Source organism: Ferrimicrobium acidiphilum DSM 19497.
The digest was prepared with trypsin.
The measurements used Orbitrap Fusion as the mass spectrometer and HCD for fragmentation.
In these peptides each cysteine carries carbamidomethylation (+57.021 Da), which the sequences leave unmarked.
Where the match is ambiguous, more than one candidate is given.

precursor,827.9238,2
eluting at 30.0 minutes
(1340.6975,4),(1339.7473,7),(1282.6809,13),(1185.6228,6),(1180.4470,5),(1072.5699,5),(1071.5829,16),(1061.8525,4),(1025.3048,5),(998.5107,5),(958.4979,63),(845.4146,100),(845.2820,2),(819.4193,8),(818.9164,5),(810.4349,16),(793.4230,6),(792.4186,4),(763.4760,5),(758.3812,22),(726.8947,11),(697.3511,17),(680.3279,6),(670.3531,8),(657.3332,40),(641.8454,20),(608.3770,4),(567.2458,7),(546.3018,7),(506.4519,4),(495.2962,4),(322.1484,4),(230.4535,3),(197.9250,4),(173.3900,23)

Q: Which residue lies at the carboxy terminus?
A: Residue: arginine (R).

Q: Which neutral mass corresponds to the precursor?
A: It is 1653.833 Da, since (m/z − 1.00728) × 2 gives that value.

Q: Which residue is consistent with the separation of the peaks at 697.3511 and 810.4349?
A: Difference 113.0838, in line with leucine or isoleucine (L/I) (residue mass 113.0841).

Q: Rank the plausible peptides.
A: SDLGPNLISTPQGAER [99%]

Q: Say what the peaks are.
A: y6 at 657.33, y7 +T at 758.38, y8 +S at 845.41, y9 +I at 958.50, y10 +L at 1071.58, y11 +N at 1185.62, y12 +P at 1282.68, y12(2+) at 641.85, y13(2+) +G at 670.35, y14(2+) +L at 726.89, b7 at 697.35, b8 +I at 810.43, b10 +ST at 998.51, b6-NH3 at 567.25, b7-NH3 at 680.33, b8-H2O at 792.42, prec-H2O(2+) at 818.92, prec-NH3(2+) at 819.42

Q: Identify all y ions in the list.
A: y6, y7, y8, y9, y10, y11, y12, y13 and y14.

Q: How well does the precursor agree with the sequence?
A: The calculated value is m/z 827.9234, and the resulting error is +0.5 ppm.

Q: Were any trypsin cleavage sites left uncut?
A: Count: 0.